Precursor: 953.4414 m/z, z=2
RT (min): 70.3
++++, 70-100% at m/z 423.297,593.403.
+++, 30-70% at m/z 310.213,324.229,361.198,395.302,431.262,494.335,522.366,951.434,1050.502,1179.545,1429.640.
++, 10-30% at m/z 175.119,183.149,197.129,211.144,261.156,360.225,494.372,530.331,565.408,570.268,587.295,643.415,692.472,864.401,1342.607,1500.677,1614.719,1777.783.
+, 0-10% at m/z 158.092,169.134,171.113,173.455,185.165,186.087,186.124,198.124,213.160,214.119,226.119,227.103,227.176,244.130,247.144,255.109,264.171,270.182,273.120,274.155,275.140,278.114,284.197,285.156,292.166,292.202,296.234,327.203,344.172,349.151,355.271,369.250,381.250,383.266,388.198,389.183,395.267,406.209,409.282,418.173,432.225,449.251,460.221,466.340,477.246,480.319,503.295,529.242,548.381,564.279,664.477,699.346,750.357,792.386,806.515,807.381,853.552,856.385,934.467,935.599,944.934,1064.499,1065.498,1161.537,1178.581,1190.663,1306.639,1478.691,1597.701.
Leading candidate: KYNASYEVSGGYPEWR [99%]
Calculated mass: 1904.8693 Da | Intensity explained: 35% | Backbone bonds with an ion: 14 of 15 | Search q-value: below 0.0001 | Protein: Cytosol non-specific dipeptidase (FN1277, Q8RE49) | Location: 388-403 | Species: Fusobacterium nucleatum | Observed mass: 1904.868 Da | Order taken from the database: P13-E14
Matched peaks:
y1-NH3	158.092
y1	175.119
int. VSG-H2O	226.119
int. VSG	244.130
int. NAS-H2O	255.109
a2	264.171
int. NAS	273.120
b2-H2O	274.155
b2-NH3	275.140
int. GGY	278.114
b2	292.166
y2-NH3	344.172
int. YNA	349.151
y2	361.198
b3-H2O	388.198
b3-NH3	389.183
b3	406.209
a4	449.251
b4-NH3	460.221
b4	477.246
b5	564.279
y4-NH3	570.268
y4	587.295
y5	750.357
y6	807.381
b7	856.385
y7	864.401
precursor-NH3²⁺	944.934
y8	951.434
y9	1050.502
y10-H2O	1161.537
y10	1179.545
y11	1342.607
y12	1429.640
y13	1500.677
y14-NH3	1597.701
y14	1614.719
y15	1777.783

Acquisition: The sample is from Fusobacterium nucleatum subsp. nucleatum ATCC 23726. Sample details: strain: ATCC 23726; material: cells; genome: NZ_CP028109.1. Enzymatic digestion was performed using trypsin. Tandem mass spectra were obtained on Orbitrap Fusion by means of HCD fragmentation.